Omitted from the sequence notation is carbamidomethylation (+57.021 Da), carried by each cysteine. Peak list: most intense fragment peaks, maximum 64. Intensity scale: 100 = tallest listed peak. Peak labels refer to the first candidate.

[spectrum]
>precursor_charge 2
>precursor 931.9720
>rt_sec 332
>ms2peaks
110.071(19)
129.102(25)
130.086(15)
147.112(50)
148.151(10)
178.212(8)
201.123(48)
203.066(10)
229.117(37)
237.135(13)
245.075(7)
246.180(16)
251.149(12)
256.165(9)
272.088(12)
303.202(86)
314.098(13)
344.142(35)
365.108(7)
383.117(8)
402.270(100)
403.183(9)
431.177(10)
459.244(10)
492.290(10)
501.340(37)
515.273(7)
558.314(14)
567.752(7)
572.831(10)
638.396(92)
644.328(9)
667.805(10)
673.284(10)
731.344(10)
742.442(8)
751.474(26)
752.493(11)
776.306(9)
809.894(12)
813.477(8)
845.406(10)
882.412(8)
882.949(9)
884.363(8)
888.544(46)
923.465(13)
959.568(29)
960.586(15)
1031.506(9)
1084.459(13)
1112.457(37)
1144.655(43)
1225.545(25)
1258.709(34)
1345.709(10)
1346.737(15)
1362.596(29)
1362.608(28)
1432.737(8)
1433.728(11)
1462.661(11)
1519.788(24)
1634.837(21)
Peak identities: 147.11 is y(1) | 246.18 is y(2) | 303.20 is y(3) | 402.27 is y(4) | 501.34 is y(5) | 638.40 is y(6) | 751.47 is y(7) | 888.54 is y(8) | 959.57 is y(9) | 1144.66 is y(11) | 572.83 is y(11) 2+ | 1258.71 is y(12) | 1345.71 is y(13) | 1519.79 is y(15) | 1634.84 is y(16) | 229.12 is b(2) | 344.14 is b(3) | 431.18 is b(4) | 776.31 is b(8) | 1112.46 is b(11) | 1225.55 is b(12) | 1362.61 is b(13) | 731.34 is b(14) 2+ | 129.10 is y(1)-H2O | 130.09 is y(1)-NH3 | 673.28 is b(13)-NH3 2+ | 201.12 is a(2) | 403.18 is a(4) | 1084.46 is a(11) | 923.47 is parent-NH3 2+ | 203.07 is internal-DS | 237.14 is internal-HV | 245.08 is internal-ED | 251.15 is internal-HI | 256.17 is internal-VVG | 459.24 is internal-AHIH | 110.07 is Imm-H
Peptide matches: {"VEDSSSNGQAHIHVVGVK": "99%"}
Modified residues: none | Monoisotopic mass: 1861.9282 Da | Precursor mass error: +0.6 ppm | Backbone bonds with an ion: 16 of 17 | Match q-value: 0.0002 | Order taken from the database: V1-E2

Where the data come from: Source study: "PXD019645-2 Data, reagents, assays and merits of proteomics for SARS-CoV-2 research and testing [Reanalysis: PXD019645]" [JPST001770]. Protease: trypsin. Instrument of acquisition: Orbitrap Fusion Lumos.